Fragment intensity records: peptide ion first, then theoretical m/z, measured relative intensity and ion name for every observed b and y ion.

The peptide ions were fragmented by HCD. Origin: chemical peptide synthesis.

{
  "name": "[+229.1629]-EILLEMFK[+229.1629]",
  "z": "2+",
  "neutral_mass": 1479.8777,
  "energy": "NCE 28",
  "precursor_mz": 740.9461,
  "mz": [359.213,376.276,472.297,523.344,585.381,654.385,698.465,783.427,827.508,896.511,958.548,1009.595,1105.616,1122.679],
  "int": [0.81,0.71,0.89,0.58,0.85,0.97,0.82,1.00,0.71,0.76,0.31,0.55,0.12,0.31],
  "label": ["b1","y1","b2","y2","b3","y3","b4","y4","b5","y5","b6","y6","b7","y7"]
}

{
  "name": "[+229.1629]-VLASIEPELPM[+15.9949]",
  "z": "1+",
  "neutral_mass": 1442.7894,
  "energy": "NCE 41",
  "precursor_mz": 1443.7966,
  "mz": [166.053,263.106,329.239,376.190,442.323,513.360,600.392,713.476,842.518,939.571,1068.614],
  "int": [0.08,0.29,0.75,0.01,0.68,0.78,1.00,0.16,0.24,0.05,0.03],
  "label": ["y1","y2","b1","y3","b2","b3","b4","b5","b6","b7","b8"]
}

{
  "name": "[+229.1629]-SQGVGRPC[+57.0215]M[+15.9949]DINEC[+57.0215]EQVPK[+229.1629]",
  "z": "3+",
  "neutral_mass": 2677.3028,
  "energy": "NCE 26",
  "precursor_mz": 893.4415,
  "mz": [237.168,317.202,376.276,407.740,445.261,473.328,502.282,572.397,601.351,658.372,667.313,700.456,780.877,804.384,845.398,925.413,989.529,989.935,1053.964,1103.498,1117.532,1118.571,1232.614,1345.698],
  "int": [0.02,0.10,0.17,0.04,0.05,1.00,0.03,0.09,0.06,0.03,0.11,0.05,0.03,0.02,0.04,0.02,0.06,0.05,0.08,0.06,0.02,0.03,0.04,0.04],
  "label": ["y2^2","b1","y1","b6^2","b2","y2","b3","y3","b4","b5","b10^2","y4","b12^2","y11^2","b13^2","b14^2","y6","b15^2","b16^2","b17^2","y17^2","y7","y8","y9"]
}

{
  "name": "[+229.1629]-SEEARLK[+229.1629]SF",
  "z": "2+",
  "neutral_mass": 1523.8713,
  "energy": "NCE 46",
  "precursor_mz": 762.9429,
  "mz": [317.202,446.245,575.287,610.376,646.325,723.460,802.426,915.510,950.598],
  "int": [0.44,0.96,1.00,0.55,0.55,0.49,0.21,0.52,0.41],
  "label": ["b1","b2","b3","y3","b4","y4","b5","b6","y6"]
}

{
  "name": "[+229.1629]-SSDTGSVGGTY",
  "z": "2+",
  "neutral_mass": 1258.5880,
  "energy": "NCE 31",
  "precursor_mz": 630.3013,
  "mz": [182.081,283.129,317.202,519.261,620.309,677.330,764.362,863.431,920.452,977.474,1078.521],
  "int": [0.27,0.18,0.02,0.19,0.09,0.26,1.00,0.63,0.51,0.40,0.07],
  "label": ["y1","y2","b1","b3","b4","b5","b6","b7","b8","b9","b10"]
}

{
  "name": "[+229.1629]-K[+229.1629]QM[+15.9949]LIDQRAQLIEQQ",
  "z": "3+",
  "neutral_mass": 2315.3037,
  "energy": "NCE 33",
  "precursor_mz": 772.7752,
  "mz": [147.076,275.135,294.218,358.247,404.178,431.765,488.307,517.262,544.849,587.428,602.362,630.346,744.442,779.961,843.990,900.532,957.074,975.606,985.543,1021.595,1085.625,1113.601,1203.717,1228.628,1341.712],
  "int": [1.00,0.25,0.12,0.19,0.11,0.14,0.18,0.05,0.20,0.11,0.89,0.05,0.10,0.05,0.24,0.39,0.34,0.22,0.07,0.49,0.23,0.42,0.10,0.10,0.06],
  "label": ["y1","y2","b1^2","b2^2","y3","b3^2","b4^2","y4","b5^2","b1","b6^2","y5","b8^2","b9^2","b10^2","b11^2","b12^2","b4","y8","b13^2","b14^2","y9","b6","y10","y11"]
}

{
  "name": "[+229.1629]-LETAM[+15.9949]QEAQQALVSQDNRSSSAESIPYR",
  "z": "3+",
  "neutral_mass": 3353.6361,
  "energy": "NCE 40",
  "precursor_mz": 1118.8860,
  "mz": [175.119,338.182,343.254,435.235,472.297,548.319,573.345,635.351,644.382,683.839,764.394,791.417,835.431,848.898,898.432,919.476,922.463,954.974,990.493,1009.495,1048.518,1054.522,1096.527,1118.551,1154.070,1218.591,1282.620,1360.653,1366.671],
  "int": [0.80,0.07,0.74,0.70,0.84,0.17,0.51,0.70,0.65,1.00,0.08,0.17,0.15,0.05,0.06,0.17,0.14,0.09,0.11,0.23,0.12,0.10,0.30,0.06,0.18,0.20,0.09,0.07,0.15],
  "label": ["y1","y2","b1","y3","b2","y4","b3","y5","b4","y12^2","y6","b5","y7","y15^2","y16^2","b6","y8","y17^2","y18^2","y9","b7","y19^2","y10","y20^2","y21^2","y22^2","y23^2","b23^2","y12"]
}

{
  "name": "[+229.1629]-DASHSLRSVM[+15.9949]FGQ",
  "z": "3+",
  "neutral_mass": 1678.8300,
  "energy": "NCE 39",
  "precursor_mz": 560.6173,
  "mz": [147.076,204.098,320.666,345.197,351.166,364.182,416.234,420.724,498.775,503.266,542.291,591.825,640.325,665.343,727.357,738.877,767.388,840.441,1182.643],
  "int": [0.58,0.31,0.16,0.42,0.02,0.19,0.20,0.05,0.29,0.49,0.38,1.00,0.08,0.53,0.06,0.03,0.05,0.03,0.02],
  "label": ["y1","y2","b4^2","b1","y3","b5^2","b2","b6^2","b7^2","b3","b8^2","b9^2","b4","b10^2","b5","b11^2","b12^2","b6","b9"]
}